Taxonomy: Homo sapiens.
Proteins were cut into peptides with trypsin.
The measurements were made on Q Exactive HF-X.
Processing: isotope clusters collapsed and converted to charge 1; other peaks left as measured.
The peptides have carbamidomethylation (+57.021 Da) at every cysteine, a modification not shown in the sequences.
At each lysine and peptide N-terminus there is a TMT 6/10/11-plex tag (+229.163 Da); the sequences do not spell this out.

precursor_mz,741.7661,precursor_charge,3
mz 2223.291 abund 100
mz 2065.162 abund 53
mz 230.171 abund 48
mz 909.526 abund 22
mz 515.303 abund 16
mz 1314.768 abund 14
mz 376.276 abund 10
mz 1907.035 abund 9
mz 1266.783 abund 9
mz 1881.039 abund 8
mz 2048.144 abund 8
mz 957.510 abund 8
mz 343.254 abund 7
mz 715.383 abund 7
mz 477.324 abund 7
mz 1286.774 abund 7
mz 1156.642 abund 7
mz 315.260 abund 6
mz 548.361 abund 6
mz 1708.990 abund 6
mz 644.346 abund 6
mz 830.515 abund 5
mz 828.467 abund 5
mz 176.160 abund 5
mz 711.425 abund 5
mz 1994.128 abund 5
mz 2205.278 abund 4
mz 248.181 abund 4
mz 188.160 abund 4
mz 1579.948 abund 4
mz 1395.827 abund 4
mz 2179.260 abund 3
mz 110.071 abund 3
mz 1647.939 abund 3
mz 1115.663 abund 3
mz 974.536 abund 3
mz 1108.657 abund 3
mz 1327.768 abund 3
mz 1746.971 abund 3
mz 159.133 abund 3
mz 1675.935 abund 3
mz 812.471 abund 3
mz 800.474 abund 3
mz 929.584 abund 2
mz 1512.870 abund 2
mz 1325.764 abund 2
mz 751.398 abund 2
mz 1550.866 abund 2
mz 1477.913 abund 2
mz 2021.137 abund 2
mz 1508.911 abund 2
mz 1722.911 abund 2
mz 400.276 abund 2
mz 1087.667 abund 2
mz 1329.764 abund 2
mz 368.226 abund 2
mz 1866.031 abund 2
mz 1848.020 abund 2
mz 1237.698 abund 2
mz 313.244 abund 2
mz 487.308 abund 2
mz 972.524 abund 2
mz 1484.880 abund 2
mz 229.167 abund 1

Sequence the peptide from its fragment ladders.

The precursor at m/z 741.7661, charge 3+, has a neutral mass of 2222.276 Da.

y ladder from the C-terminus, baseline water + proton = 19.018:
y1 376.276: +357.258 = K(+229.16)
y2 477.324: +101.048 = T
y3 548.361: +71.037 = A
y4 711.425: +163.064 = Y
y5 812.471: +101.046 = T
y6 909.526: +97.055 = P
y7 1266.783: +357.257 = K(+229.16)
y8 1395.827: +129.044 = E
y9 1508.911: +113.084 = L/I
y10 1579.948: +71.037 = A
y11 1708.990: +129.042 = E
y13 1881.039: +172.049 = a gap (could be D + G, in either order)
From the final y ion to the full peptide (MH+): 342.24 = L/I with the terminal +229.16

b ladder (N-terminus first), start = proton (1.007):
b1 343.254: +342.247 = L/I with the terminal +229.16
b2 400.276: +57.022 = G
b3 515.303: +115.027 = D
b4 644.346: +129.043 = E
b5 715.383: +71.037 = A
b6 828.467: +113.084 = L/I
b7 957.510: +129.043 = E
b8 1314.768: +357.258 = K(+229.16)
b10 1512.870: +198.102 = a gap (could be P + T, in either order)
b11 1675.935: +163.065 = Y
b12 1746.971: +71.036 = A
b13 1848.020: +101.049 = T
Interval from the last b ion to the full peptide (MH+ less H2O): 357.25 = K(+229.16)

Matched to IGDEAIEKPTYATK, 2222.277 Da calc. The ladders do not distinguish L from I.

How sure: 0.99
Explained peaks: 230.17 intact tag; 315.26 a1; 343.25 b1; 376.28 y1; 400.28 b2; 477.32 y2; 487.31 a3; 515.30 b3; 548.36 y3; 644.35 b4; 711.43 y4; 715.38 b5; 800.47 a6; 812.47 y5; 828.47 b6; 909.53 y6; 957.51 b7; 1266.78 y7; 1286.77 a8; 1314.77 b8; 1395.83 y8; 1484.88 a10; 1508.91 y9; 1512.87 b10; 1579.95 y10; 1647.94 a11; 1675.94 b11; 1708.99 y11; 1746.97 b12; 1848.02 b13; 1881.04 y13; 2223.29 precursor